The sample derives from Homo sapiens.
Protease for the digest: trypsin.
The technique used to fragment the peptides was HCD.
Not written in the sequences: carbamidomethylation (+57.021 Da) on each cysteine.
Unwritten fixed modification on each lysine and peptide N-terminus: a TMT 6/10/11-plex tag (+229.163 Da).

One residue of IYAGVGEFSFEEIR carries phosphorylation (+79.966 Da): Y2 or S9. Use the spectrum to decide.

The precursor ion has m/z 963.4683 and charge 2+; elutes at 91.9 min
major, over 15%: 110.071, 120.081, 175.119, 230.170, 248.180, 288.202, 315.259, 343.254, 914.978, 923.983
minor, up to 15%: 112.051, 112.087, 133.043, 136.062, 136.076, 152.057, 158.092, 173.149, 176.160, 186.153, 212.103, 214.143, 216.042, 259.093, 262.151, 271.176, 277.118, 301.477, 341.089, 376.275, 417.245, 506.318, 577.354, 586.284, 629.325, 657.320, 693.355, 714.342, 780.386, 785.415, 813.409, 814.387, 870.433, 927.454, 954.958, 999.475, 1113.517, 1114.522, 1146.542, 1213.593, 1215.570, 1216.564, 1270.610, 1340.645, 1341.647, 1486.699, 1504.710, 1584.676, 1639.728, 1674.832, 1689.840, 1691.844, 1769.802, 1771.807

Y2 carries the modification: IY[+79.9663]AGVGEFSFEEIR. When tested against b2 at 586.284, b5 at 813.409 and b7 at 999.475, the placement at Y2 holds and the placement at S9 does not.

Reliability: confident
Assigned peaks:
112.087  immonium R-NH3
120.081  immonium F
136.076  immonium Y
158.092  y1-NH3
175.119  y1
216.042  immonium Y(ph)
230.170  tag ion
259.093  int(EE)
271.176  y2-NH3
277.118  int(EF)
288.202  y2
315.259  a1
343.254  b1
417.245  y3
586.284  b2
629.325  a3
657.320  b3
693.355  y5
714.342  b4
780.386  y6
785.415  a5
813.409  b5
870.433  b6
927.454  y7
954.958  p-NH3++
999.475  b7
1113.517  y9
1146.542  b8
1215.570  b9-H2O
1216.564  b9-H2O 13C
1340.645  y12